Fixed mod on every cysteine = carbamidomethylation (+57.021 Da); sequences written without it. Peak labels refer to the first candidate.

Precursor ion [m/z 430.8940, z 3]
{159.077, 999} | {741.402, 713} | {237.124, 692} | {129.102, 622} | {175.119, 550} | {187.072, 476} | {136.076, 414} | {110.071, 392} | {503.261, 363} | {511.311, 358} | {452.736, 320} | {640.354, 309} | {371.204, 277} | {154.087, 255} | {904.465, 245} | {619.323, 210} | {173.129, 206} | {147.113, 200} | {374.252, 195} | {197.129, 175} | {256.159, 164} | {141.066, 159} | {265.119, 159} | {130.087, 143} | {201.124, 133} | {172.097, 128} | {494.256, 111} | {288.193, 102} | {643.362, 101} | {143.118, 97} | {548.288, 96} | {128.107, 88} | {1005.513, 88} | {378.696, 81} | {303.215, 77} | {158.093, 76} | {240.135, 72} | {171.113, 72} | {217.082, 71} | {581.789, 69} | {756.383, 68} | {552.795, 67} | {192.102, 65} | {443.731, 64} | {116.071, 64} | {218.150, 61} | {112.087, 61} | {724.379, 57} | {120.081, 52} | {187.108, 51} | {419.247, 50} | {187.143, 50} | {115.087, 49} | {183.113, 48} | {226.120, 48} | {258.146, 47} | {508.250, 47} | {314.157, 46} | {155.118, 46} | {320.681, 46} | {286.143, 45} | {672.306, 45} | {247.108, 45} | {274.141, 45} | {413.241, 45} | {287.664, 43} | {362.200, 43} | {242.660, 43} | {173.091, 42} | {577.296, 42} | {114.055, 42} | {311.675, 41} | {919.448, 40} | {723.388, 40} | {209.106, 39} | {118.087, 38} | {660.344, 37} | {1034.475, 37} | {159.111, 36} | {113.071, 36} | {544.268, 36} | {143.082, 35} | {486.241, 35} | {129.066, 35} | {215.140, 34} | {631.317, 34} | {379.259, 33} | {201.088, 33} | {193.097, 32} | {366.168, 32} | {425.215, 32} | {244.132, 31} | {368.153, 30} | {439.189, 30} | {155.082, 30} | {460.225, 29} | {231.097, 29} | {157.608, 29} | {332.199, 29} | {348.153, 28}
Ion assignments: immonium H (110.071); immonium R-NH3 (112.087); b2^2 (129.102); immonium Y (136.076); y1-NH3 (158.093); y1 (175.119); y6^2 (378.696); y3 (419.247); precursor-NH3^3 (425.215); y7^2 (460.225); y4 (548.288); y9^2 (581.789); y5 (619.323); y6 (756.383); y7 (919.448); y8 (1034.475)
Candidate sequences:
  KKDYHAELMR (confident)
Modified residues: none
Precursor mass error: +4.0 ppm
Share of listed intensity explained: 22%
Bonds covered: 8 of 9
Protein match: Dystonin (DST, Q03001)
Position in protein: 737-746
Taxon: Homo sapiens
Observed mass: 1289.660 Da
Order not fixed by the main ion series: L8-M9

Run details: Organism(s): Homo sapiens. Experimental condition: material: integrin adhesion complexes from keratinocytes; time: 72 h culture; extract: DTBP-crosslinked integrin adhesion complex isolation, in-gel trypsin digestion. Protease for the digest: trypsin. Instrument: Q Exactive HF.